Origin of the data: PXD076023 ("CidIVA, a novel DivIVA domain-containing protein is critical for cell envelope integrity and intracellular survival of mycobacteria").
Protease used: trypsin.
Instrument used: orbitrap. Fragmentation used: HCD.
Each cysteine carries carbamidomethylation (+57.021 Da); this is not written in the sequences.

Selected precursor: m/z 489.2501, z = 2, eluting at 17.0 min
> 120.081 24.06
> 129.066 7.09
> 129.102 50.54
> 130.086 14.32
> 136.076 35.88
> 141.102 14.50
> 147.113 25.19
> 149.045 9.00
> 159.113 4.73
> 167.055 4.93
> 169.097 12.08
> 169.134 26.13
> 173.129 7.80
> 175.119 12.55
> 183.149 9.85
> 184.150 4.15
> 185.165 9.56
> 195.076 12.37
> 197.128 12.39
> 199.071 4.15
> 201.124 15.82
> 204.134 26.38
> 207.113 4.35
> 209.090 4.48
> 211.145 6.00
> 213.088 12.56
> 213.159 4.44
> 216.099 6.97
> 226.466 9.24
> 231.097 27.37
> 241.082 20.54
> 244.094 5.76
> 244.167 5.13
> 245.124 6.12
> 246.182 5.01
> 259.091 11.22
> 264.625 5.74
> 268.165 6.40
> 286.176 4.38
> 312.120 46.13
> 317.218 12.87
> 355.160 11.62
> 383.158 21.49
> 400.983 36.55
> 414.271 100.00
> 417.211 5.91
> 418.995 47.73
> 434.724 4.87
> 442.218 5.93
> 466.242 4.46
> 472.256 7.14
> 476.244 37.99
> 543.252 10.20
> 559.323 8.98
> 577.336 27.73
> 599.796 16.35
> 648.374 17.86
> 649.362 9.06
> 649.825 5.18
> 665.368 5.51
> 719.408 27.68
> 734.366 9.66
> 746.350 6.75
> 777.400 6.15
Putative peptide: EEAAYPLGK (0.99)
PTMs: none | Molecular formula: C44H68N10O15 | Precursor error: -0.9 ppm | Bond coverage: 7 of 8 | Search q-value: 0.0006
Assignments:
- y1-H2O, 129.102
- y1-NH3, 130.086
- immonium Y, 136.076
- y1, 147.113
- internal PL-CO, 183.149
- y2, 204.134
- internal PL, 211.145
- a2, 231.097
- b2-H2O, 241.082
- b2, 259.091
- internal PLG, 268.165
- b3-H2O, 312.120
- y3, 317.218
- b4-H2O, 383.158
- y4, 414.271
- y5, 577.336
- y6, 648.374
- y7, 719.408